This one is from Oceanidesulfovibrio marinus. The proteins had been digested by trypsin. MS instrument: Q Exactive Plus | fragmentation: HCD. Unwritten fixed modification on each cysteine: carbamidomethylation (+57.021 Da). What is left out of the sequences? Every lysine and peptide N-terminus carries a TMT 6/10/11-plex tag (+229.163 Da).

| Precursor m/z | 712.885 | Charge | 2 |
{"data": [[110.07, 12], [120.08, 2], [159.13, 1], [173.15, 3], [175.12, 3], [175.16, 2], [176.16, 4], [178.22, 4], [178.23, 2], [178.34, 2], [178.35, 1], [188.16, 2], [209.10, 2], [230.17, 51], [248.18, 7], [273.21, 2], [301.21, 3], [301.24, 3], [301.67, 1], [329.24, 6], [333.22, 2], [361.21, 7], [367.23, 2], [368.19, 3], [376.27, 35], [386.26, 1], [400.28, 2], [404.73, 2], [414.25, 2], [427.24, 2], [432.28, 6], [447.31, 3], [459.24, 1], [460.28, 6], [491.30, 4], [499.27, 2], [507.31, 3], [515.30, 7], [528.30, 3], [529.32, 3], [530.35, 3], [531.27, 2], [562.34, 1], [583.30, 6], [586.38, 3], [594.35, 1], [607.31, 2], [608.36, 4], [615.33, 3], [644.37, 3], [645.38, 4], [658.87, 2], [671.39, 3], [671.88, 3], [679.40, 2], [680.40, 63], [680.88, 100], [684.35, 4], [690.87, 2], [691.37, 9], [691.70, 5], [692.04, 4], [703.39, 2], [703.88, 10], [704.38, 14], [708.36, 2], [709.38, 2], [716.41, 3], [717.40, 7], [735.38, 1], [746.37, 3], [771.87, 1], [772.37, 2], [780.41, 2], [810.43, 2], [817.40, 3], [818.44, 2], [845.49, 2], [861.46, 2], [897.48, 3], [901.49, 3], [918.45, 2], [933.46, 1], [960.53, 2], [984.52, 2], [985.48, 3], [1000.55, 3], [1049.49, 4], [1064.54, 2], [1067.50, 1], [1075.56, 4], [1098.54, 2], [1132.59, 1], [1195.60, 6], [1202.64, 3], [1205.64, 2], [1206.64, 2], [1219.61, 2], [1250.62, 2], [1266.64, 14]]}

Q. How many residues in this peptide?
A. Residue count: 9.

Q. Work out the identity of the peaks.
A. y1 376.27, y2 507.31, y3 608.36, y4 679.40, y5 810.43, y6 897.48, y8 1098.54, b2 414.25, b3 528.30, b4 615.33, b5 746.37, b6 817.40, b7 918.45, b8 1049.49, a2 386.26, prec-H2O(2+) 703.88, prec-NH3(2+) 704.38, whole tag 230.17

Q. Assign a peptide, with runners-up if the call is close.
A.
1. PSNSMATMK (confidence 0.90)
Further peaks fit a co-eluting peptide: MVM(+15.99)TPEDK (2+), giving b2 460.28, y2 491.30, b3 607.31, b4 708.36, y4 717.40, y5 818.44, y7 1064.54